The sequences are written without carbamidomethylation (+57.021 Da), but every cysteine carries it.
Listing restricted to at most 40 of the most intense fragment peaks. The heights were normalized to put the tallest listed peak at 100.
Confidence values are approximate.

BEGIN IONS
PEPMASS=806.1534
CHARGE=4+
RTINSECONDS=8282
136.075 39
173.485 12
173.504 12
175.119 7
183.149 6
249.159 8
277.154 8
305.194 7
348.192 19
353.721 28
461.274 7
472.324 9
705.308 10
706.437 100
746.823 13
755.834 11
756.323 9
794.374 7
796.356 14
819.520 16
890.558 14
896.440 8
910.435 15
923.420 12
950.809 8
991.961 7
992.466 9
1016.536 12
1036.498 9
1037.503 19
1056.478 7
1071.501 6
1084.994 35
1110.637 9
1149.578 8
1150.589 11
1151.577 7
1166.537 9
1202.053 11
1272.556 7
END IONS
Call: TTGIVM[Oxidation]DSGDGVTHTVPIYEGYALPHAILR with a sodium ion in place of a proton (+21.982 Da); the site is not settled (toss-up)
Fragment matches: {"706.437": "y6", "136.075": "imm(Y)", "1084.994": "b21^2+", "353.721": "y6^2+", "348.192": "int. YAL", "819.520": "y7", "910.435": "b18^2+", "796.356": "b16-H2O^2+", "890.558": "y8", "746.823": "b15-H2O^2+", "755.834": "b15^2+", "1202.053": "b23^2+", "705.308": "b14^2+", "1110.637": "y10", "992.466": "b19^2+ iso1", "756.323": "b7", "1166.537": "b22^2+", "472.324": "y4", "277.154": "int. IY", "249.159": "int. IY-CO", "305.194": "y5^2+", "175.119": "y1", "1272.556": "b13", "1056.478": "b20^2+", "991.961": "b19^2+"}

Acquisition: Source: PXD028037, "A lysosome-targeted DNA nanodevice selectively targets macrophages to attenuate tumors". organism=Mus musculus. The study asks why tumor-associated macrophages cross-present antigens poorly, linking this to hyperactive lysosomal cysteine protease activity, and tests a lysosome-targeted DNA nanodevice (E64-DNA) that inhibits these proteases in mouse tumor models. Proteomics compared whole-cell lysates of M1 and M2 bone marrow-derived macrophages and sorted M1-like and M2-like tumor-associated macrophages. Proteins were cut into peptides with trypsin. Instrument and fragmentation method: Orbitrap Fusion Lumos, HCD.